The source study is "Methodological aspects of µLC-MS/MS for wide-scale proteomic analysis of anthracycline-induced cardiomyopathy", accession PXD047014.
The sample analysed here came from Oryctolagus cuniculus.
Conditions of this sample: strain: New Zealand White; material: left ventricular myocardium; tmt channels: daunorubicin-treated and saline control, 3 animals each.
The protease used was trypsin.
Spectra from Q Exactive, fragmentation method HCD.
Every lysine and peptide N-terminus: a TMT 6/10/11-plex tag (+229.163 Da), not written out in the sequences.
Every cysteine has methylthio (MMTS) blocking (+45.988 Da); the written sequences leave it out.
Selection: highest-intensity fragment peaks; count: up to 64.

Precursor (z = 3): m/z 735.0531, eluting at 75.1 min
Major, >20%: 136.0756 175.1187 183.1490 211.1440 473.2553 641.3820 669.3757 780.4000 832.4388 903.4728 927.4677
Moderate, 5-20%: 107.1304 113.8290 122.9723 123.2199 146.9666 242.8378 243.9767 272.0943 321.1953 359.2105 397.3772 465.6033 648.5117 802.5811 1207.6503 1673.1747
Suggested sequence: ENPVYAPLYFPEELHR [confident]
PTMs: only the fixed ones | Molecular formula: C101[13C]4H152N23[15N]O28 | Calculated monoisotopic mass: 2202.1312 Da | Intensity explained: 71% | Bonds covered: 8 of 15 | Neutral mass: 2202.137 Da | Stretches of unproven order: P3-V4, P7-Y9, P11-H15
Fragment assignments:
- imm. Y, 136.0756
- y1, 175.1187
- internal PL-28, 183.1490
- internal PL, 211.1440
- b1, 359.2105
- b2, 473.2553
- a4, 641.3820
- b4, 669.3757
- y6, 780.4000
- b5, 832.4388
- b6, 903.4728
- y7, 927.4677